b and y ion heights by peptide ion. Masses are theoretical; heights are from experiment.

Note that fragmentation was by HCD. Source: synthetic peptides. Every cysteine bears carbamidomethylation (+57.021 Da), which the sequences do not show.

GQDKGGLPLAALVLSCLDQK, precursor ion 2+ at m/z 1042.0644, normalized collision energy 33
1427.79 | 100 y13+
656.34 | 83 b7+
863.43 | 46 y7+
750.35 | 41 y6+
275.17 | 26 y2+
962.50 | 26 y8+
1146.62 | 21 y10+
663.31 | 20 y5+
543.25 | 18 b6+
1075.58 | 17 y9+
1217.66 | 17 y11+
390.20 | 16 y3+
1220.70 | 15 b13+
486.23 | 13 b5+
1008.55 | 13 b11+
866.47 | 12 b9+
892.01 | 12 y17++
937.51 | 12 b10+
1654.92 | 12 y16+
301.11 | 11 b3+
1121.63 | 10 b12+
186.09 | 9 b2+
503.28 | 9 y4+
949.52 | 8 y18++
1333.78 | 7 b14+
429.21 | 6 b4+
504.78 | 6 b11++
561.32 | 6 b12++
147.11 | 5 y1+
610.85 | 4 b13++
753.39 | 4 b8+
1330.74 | 4 y12+
1540.88 | 4 y14+
1597.90 | 4 y15+
1808.96 | 4 b18+
1420.82 | 2 b15+

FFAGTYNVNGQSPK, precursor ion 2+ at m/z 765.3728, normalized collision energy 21
618.30 | 100 y12++
295.14 | 84 b2+
1235.60 | 61 y12+
1164.56 | 57 y11+
1006.50 | 56 y9+
843.43 | 49 y8+
630.32 | 47 y6+
366.18 | 42 b3+
331.20 | 35 y3+
244.17 | 24 y2+
729.39 | 23 y7+
691.84 | 20 y13++
1107.54 | 20 y10+
516.28 | 19 y5+
524.25 | 19 b5+
687.31 | 11 b6+
423.20 | 10 b4+
900.43 | 10 b8+
582.79 | 7 y11++
1199.55 | 7 b11+
801.36 | 6 b7+
1286.58 | 5 b12+
459.26 | 3 y4+
554.28 | 3 y10++
1014.47 | 3 b9+
503.75 | 2 y9++
147.11 | 1 y1+
1071.49 | 1 b10+

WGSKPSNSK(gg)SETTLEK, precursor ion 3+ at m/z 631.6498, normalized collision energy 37
807.41 | 100 y7+
147.11 | 44 y1+
276.16 | 35 y2+
591.33 | 32 y5+
844.39 | 28 b8+
717.86 | 25 y12++
720.38 | 25 y6+
389.24 | 24 y3+
490.29 | 21 y4+
1434.71 | 14 y12+
853.93 | 12 y15++
757.36 | 11 b7+
1136.58 | 11 y9+
1049.55 | 10 y8+
244.11 | 7 b2+
331.14 | 7 b3+
643.32 | 7 b6+
825.42 | 6 y14++

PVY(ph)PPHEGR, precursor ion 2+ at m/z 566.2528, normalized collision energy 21
440.16 | 100 b3+
692.35 | 97 y6+
468.19 | 50 y7++
935.38 | 36 y7+
197.13 | 22 b2+
232.14 | 14 y2+
900.37 | 12 b7+
517.73 | 7 y8++
346.68 | 3 y6++
595.29 | 3 y5+
1034.45 | 3 y8+
361.18 | 2 y3+
771.32 | 2 b6+

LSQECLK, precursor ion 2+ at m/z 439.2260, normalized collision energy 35
764.36 | 100 y6+
420.23 | 47 y3+
147.11 | 32 y1+
549.27 | 31 y4+
677.33 | 23 y5+
201.12 | 21 b2+
260.20 | 13 y2+
339.17 | 2 y5++

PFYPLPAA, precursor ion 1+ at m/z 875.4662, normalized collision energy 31
258.14 | 100 y3+
245.13 | 42 b2+
408.19 | 40 b3+
505.24 | 30 b4+
468.28 | 15 y5+
618.33 | 15 b5+
371.23 | 7 y4+
631.34 | 6 y6+

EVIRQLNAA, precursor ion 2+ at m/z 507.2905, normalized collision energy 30
853.49 | 100 b7+
161.09 | 98 y2+
785.46 | 72 y7+
739.45 | 68 b6+
229.12 | 43 b2+
672.38 | 34 y6+
626.36 | 28 b5+
427.25 | 23 b7++
498.30 | 21 b4+
462.77 | 19 b8++
275.14 | 15 y3+
924.53 | 13 b8+

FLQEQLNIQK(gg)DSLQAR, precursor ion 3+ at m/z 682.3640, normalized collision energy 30
689.36 | 100 y6+
931.50 | 77 y7+
1059.55 | 72 y8+
261.16 | 58 b2+
574.33 | 54 y5+
892.97 | 40 y14++
828.94 | 32 y13++
1286.68 | 32 y10+
700.39 | 28 y11++
586.82 | 27 y9++
374.21 | 26 y3+
487.30 | 25 y4+
175.12 | 24 y1+
643.84 | 24 y10++
1172.64 | 24 y9+
246.16 | 21 y2+
389.22 | 19 b3+
530.28 | 19 y8++
466.25 | 13 y7++
764.42 | 13 y12++
949.51 | 13 y15++
518.26 | 11 b4+
836.44 | 11 b13++
986.53 | 10 b8+
873.45 | 9 b7+
1399.77 | 8 y11+

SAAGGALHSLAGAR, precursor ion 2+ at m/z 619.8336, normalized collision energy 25
540.80 | 100 y12++
711.39 | 60 y7+
505.28 | 51 y11++
574.33 | 42 y6+
824.47 | 28 y8+
665.34 | 20 b8+
415.19 | 16 b6+
159.08 | 15 b2+
476.77 | 15 y10++
576.32 | 14 y13++
1009.55 | 14 y11+
528.28 | 11 b7+
303.18 | 10 y3+
374.21 | 10 y4+
952.53 | 9 y10+
230.11 | 8 b3+
448.26 | 8 y9++
487.30 | 8 y5+
895.51 | 8 y9+
1080.59 | 8 y12+
175.12 | 6 y1+
356.20 | 6 y7++
752.37 | 6 b9+
344.16 | 5 b5+
412.74 | 5 y8++
936.49 | 5 b11+
287.14 | 4 b4+
865.45 | 4 b10+
1064.55 | 3 b13+
246.16 | 2 y2+
993.51 | 1 b12+

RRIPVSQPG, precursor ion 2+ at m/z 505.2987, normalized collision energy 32
173.09 | 100 y2+
419.26 | 58 b7++
837.51 | 18 b7+
355.23 | 14 b6++
467.78 | 9 b8++
584.30 | 7 y6+
311.71 | 6 b5++
313.21 | 5 b2+
426.29 | 5 b3+
709.45 | 4 b6+
622.41 | 3 b5+
697.39 | 3 y7+
301.15 | 2 y3+
853.49 | 2 y8+